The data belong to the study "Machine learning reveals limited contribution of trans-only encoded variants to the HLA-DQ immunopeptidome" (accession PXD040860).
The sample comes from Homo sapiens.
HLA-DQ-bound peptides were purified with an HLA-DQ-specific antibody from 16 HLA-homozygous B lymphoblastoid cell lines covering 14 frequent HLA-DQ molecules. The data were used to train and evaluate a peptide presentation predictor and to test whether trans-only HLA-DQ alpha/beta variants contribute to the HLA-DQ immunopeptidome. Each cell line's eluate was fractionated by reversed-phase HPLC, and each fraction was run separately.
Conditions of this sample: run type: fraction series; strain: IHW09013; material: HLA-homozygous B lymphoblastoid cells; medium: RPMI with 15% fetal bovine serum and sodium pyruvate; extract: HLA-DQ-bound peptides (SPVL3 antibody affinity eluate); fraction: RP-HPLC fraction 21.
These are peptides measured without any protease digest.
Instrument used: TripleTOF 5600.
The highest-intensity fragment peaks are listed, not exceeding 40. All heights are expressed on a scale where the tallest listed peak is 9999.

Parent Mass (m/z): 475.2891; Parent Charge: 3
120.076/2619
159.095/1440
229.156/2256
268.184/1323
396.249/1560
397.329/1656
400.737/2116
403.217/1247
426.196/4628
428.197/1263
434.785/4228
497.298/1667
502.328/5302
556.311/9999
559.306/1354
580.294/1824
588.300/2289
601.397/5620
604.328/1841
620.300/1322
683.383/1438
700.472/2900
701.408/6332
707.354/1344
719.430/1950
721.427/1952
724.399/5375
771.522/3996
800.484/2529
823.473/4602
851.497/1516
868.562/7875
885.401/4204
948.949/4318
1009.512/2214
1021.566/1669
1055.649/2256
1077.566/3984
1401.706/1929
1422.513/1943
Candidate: KAENIPAVVIEIK
Estimated confidence: fairly confident
PTMs: none | Error: +0.6 ppm | Protein match: Proton-coupled zinc antiporter SLC30A1 (SLC30A1, Q9Y6M5) | Protein positions: 484-496 | Stretches of unproven order: K1-I5, I10-K13
Ion assignments:
* 426.196 = b4-NH3
* 434.785 = y8++
* 502.328 = y4
* 556.311 = b5
* 601.397 = y5
* 700.472 = y6
* 724.399 = b7
* 771.522 = y7
* 823.473 = b8
* 868.562 = y8